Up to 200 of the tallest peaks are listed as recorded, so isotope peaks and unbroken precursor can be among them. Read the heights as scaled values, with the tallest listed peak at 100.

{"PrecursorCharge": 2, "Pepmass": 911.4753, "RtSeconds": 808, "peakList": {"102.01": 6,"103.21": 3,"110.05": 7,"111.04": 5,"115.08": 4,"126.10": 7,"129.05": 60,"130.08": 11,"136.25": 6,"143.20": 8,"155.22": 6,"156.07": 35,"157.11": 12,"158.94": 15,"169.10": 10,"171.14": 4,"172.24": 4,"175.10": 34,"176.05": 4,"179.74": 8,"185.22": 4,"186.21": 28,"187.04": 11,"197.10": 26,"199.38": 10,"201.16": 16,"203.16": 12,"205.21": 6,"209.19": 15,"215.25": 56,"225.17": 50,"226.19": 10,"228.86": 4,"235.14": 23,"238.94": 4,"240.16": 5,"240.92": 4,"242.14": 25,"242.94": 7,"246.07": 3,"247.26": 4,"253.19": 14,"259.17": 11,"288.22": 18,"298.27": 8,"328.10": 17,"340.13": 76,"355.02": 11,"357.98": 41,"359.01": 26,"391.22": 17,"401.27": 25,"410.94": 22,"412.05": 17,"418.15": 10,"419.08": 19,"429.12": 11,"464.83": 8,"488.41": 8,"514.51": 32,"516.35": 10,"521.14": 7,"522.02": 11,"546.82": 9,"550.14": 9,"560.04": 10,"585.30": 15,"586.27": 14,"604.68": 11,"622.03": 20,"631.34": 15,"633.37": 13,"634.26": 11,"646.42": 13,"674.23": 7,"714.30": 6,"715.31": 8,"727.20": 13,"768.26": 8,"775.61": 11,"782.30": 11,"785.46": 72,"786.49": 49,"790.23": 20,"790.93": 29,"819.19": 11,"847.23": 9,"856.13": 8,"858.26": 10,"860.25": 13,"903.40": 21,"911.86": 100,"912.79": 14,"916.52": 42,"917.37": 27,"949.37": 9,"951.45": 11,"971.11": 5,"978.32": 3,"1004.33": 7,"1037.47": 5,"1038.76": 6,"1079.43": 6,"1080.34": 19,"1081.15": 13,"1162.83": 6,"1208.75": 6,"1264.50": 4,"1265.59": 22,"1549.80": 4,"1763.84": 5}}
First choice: EIDAEGKYMAEALLLR 99%
Mods: none
Theoretical neutral mass: 1820.9342 Da
Error: +1.0 ppm
Intensity explained: 31%
Cleavages seen: 12 of 15
Neutral mass: 1820.936 Da
Peak identities:
b3-H2O+	340.13
y7+	785.46
a2+	215.25
b2-H2O+	225.17
y8+	916.52
b3+	357.98
y1+	175.10
y4+	514.51
y8+ isotope	917.37
y3+	401.27
y2+	288.22
y5+	585.30
b4+	429.12
y15++	847.23
a7+	715.31
y9+	1079.43
y6+	714.30
a1+	102.01
imm(Y)	136.25
b9+	1037.47

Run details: Cleavage enzyme: trypsin. Acquisition instrument: Orbitrap Fusion Lumos. The fragment scans are low resolution (about ±0.5 m/z).